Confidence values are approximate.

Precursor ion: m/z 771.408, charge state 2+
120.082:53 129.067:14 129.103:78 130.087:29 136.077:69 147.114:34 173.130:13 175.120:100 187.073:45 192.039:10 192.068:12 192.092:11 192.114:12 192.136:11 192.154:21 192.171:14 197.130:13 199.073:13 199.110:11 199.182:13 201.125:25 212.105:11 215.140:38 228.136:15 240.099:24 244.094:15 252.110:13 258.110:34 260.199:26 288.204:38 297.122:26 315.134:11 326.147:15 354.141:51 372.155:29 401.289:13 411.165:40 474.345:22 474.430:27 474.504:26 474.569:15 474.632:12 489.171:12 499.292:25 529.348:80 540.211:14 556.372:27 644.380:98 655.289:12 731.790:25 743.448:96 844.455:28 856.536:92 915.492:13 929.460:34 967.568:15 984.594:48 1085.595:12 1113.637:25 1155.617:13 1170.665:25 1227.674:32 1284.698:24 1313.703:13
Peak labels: 175.120 = y1, 288.204 = y2, 401.289 = y3, 529.348 = y4, 644.380 = y5, 743.448 = y6, 856.536 = y7, 984.594 = y8, 1113.637 = y9, 1170.665 = y10, 1227.674 = y11, 1284.698 = y12, 187.073 = b2, 258.110 = b3, 315.134 = b4, 372.155 = b5, 967.568 = y8-NH3, 240.099 = b3-H2O, 297.122 = b4-H2O, 354.141 = b5-H2O, 411.165 = b6-H2O, 540.211 = b7-H2O, 129.067 = int GA, 244.094 = int DQ
Possible identities:
1) EGAGGGEQLVDQLIR: 99%
Molecular formula: C64H108N20O24 | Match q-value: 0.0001 | Protein's organism: Homo sapiens | Residues the ladder does not order: E1-G2

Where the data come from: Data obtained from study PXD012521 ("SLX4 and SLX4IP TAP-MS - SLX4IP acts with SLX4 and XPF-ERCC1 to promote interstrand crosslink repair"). The biological material was derived from Homo sapiens. Experimental condition: strain: HEK293T; material: cells; genotype: stable expression of C-terminal SFB-tagged SLX4IP; treatment: untreated; extract: tandem affinity purification (streptavidin and S-protein beads). Proteolytic enzyme: trypsin. For these measurements the instrument was Q Exactive and fragmentation was done by HCD.